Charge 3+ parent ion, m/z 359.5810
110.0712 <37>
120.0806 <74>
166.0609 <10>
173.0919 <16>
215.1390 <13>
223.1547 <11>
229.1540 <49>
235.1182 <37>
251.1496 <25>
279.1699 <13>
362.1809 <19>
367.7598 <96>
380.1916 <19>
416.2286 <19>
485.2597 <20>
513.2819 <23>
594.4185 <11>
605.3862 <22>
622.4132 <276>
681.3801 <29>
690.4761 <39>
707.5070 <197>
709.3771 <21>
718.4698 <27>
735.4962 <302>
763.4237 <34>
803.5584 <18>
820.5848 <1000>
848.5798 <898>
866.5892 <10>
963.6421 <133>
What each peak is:
229.1540: y2 +PL
866.5892: y7
963.6421: y8 +P
622.4132: b5
735.4962: b6 +L
848.5798: b7 +L
605.3862: b5-NH3
718.4698: b6-NH3
594.4185: a5
820.5848: a7
Match: LPRVRLLPL
Estimated probability: 70%
Runners-up: PLRRVLLPL (confidence 25%)
The evidence is split between these peptides.
Observed mass: 1075.721 Da

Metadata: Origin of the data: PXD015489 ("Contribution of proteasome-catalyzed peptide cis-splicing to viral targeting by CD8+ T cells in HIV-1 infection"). The sample was obtained from Homo sapiens. Enzyme: none (no digestion step). MS/MS acquired on Orbitrap Fusion Lumos.